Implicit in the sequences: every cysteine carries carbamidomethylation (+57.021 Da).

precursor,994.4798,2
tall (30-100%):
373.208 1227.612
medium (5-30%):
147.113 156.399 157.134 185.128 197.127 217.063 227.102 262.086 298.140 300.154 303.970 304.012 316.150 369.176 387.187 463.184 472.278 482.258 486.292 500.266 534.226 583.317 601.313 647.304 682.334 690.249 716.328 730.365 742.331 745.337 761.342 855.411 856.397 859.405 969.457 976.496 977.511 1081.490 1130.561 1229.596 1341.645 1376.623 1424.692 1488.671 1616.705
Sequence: AIDSIM[+15.9949]NPGTLEEDIPEK (99%)
Modified residues: oxidation on M6 | Chemical formula: C84H138N20O33S | Calculated mass: 1986.9456 Da | Matched intensity: 71% | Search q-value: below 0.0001 | Protein match: Crystallin beta-gamma domain containing 3 (CRYBG3, G3MZ11) | Residues: 1207-1224 | Organism: Bos taurus | Observed mass: 1986.945 Da | Stretches of unproven order: A1-I2, G9-L11, P16-E17
Assigned peaks: 147.11 = y1 | 157.13 = a2 | 185.13 = b2 | 227.10 = int(PE) | 262.09 = int(M[+15.9949]N) | 298.14 = int(IDS-H2O) | 300.15 = b3 | 316.15 = int(IDS) | 369.18 = b4-H2O | 373.21 = y3 | 387.19 = b4 | 463.18 = int(DSIM[+15.9949]) | 472.28 = a5 | 482.26 = b5-H2O | 486.29 = y4 | 500.27 = b5 | 583.32 = y5-H2O | 601.31 = y5 | 647.30 = b6 | 730.37 = y6 | 761.34 = b7 | 859.41 = y7 | 1130.56 = y10 | 1227.61 = y11 | 1341.65 = y12 | 1424.69 = y13-CH4SO | 1488.67 = y13

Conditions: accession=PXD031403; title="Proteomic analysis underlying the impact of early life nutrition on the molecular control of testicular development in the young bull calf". The sample material stems from Bos taurus. Sample conditions: material: testes parenchyma. Proteolysis was carried out with trypsin. Mass spectrometer Q Exactive, fragmentation HCD.